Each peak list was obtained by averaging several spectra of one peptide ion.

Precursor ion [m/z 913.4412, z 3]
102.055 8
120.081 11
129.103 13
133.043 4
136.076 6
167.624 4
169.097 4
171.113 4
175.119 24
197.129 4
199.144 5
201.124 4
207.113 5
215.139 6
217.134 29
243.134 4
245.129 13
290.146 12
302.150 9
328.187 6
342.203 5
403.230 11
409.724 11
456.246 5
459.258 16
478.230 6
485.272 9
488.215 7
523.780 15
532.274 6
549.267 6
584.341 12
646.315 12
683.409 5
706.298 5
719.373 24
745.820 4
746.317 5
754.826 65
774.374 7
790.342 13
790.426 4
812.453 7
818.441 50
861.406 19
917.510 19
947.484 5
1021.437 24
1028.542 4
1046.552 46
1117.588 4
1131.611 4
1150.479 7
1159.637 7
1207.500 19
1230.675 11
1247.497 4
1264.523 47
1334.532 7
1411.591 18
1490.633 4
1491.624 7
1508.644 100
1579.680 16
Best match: SFKDAGLVVEIAPFGGEC(+57.02)SQNEIDR
Match probability: 0.99
PTMs: carbamidomethylation on C18
Formula: C118H184N32O41S
Calculated mass: 2737.3017 Da
Bond coverage: 20 of 24
Protein: Glycerol dehydrogenase (gldA, P0A9S5)
Residues: 51-75
Taxon: Escherichia coli
Stretches of unproven order: S1-D4, G6-L7
Matched peaks: 175.12 [y1], 290.15 [y2], 403.23 [y3], 532.27 [y4], 646.32 [y5], 774.37 [y6], 861.41 [y7], 1021.44 [y8], 1150.48 [y9], 1207.50 [y10], 1264.52 [y11], 1411.59 [y12], 706.30 [y12^2], 1508.64 [y13], 754.83 [y13^2], 1579.68 [y14], 790.34 [y14^2], 478.23 [b4], 549.27 [b5], 719.37 [b7], 818.44 [b8], 409.72 [b8^2], 917.51 [b9], 459.26 [b9^2], 1046.55 [b10], 523.78 [b10^2], 1159.64 [b11], 1230.68 [b12], 1247.50 [y11-17], 1490.63 [y13-18], 1491.62 [y13-17], 745.82 [y13-18^2], 746.32 [y13-17^2], 1028.54 [b10-18], 207.11 [a2], 169.10 [AP internal], 171.11 [GL internal], 199.14 [VV internal], 215.14 [EI-28 internal], 217.13 [PF-28 internal], 243.13 [EI internal], 245.13 [PF internal], 302.15 [PFG internal], 328.19 [VVE internal], 342.20 [VEI internal], 488.22 [PFGGE internal], 102.06 [imm E], 120.08 [imm F], 133.04 [imm C(cam)]

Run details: Source organism: Escherichia coli. Fragmentation = HCD.